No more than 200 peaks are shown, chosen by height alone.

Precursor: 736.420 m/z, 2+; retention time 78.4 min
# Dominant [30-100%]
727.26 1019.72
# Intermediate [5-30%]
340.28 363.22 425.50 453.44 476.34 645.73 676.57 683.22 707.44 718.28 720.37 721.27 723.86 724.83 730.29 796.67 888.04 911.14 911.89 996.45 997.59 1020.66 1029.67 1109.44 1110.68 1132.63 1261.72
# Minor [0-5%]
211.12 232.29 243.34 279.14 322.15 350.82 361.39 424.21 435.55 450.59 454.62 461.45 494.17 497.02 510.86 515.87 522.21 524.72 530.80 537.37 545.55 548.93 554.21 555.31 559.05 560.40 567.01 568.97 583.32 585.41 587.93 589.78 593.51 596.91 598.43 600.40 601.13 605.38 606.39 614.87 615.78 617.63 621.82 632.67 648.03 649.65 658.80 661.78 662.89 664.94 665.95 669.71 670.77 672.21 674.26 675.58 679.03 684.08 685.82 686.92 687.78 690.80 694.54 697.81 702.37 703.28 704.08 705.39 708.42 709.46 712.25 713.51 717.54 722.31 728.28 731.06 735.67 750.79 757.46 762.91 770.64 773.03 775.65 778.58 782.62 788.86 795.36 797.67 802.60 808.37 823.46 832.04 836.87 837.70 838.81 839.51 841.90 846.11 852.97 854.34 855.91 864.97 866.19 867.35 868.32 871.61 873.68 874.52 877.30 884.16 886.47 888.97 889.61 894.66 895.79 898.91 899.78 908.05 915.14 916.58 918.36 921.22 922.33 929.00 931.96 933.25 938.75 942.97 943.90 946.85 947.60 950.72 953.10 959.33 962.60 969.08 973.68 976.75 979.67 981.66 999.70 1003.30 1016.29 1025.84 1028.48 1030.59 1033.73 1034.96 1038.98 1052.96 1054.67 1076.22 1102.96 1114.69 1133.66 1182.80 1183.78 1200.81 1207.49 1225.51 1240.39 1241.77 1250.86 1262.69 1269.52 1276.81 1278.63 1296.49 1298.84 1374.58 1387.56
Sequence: PLELPVFSLLMGR
Match confidence: 0.99
Competing matches: n/a
Calculated monoisotopic mass: 1470.8269 Da; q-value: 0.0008; Neutral mass: 1470.825 Da; Stretches of unproven order: P1-L2, P5-V6, S8-L9, M11-R13
Fragment matches: 363.22 y3 | 476.34 y4 | 676.57 y6 | 823.46 y7 | 1019.72 y9 | 1132.63 y10 | 1261.72 y11 | 340.28 b3 | 453.44 b4 | 796.67 b7 | 727.26 precursor-H2O^2+ | 454.62 b4 M+1 | 797.67 b7 M+1 | 1020.66 y9 M+1 | 1133.66 y10 M+1 | 1262.69 y11 M+1

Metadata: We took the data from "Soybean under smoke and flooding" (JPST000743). Sample details: organism: Glycine max. Cleavage enzyme: trypsin. Measured on LTQ Orbitrap. Fragments were measured at unit resolution, so match them within 0.5 m/z.